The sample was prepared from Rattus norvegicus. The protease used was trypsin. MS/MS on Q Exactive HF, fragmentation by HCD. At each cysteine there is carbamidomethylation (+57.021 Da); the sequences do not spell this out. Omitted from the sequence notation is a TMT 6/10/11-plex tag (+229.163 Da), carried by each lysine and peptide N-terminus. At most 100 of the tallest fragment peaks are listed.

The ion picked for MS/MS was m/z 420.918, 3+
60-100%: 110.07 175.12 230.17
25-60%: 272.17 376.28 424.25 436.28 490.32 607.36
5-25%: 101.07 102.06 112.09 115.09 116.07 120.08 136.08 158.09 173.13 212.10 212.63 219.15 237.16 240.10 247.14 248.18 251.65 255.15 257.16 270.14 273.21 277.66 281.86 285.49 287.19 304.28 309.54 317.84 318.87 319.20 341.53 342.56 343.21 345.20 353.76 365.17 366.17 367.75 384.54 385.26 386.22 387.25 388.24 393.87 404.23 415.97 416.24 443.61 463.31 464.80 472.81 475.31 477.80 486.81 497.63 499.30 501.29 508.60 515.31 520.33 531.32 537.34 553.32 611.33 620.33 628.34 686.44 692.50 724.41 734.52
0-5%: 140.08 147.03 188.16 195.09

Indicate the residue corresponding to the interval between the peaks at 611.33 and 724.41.
The step is 113.08; leucine or isoleucine (L/I) has residue mass 113.08 and matches it.

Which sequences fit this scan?
GHLLGHLER 95%

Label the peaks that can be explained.
102.06 = Imm-E; 110.07 = Imm-H; 112.09 = Imm-R-NH3; 158.09 = y1-NH3; 175.12 = y1; 212.63 = b2++; 230.17 = intact tag; 277.66 = y4++; 287.19 = b1; 424.25 = b2; 537.34 = b3; 611.33 = y5; 724.41 = y6

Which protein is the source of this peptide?
Pleckstrin homology domain-containing family H member 3 (Plekhh3, Q3B7L1), residues 351 to 359.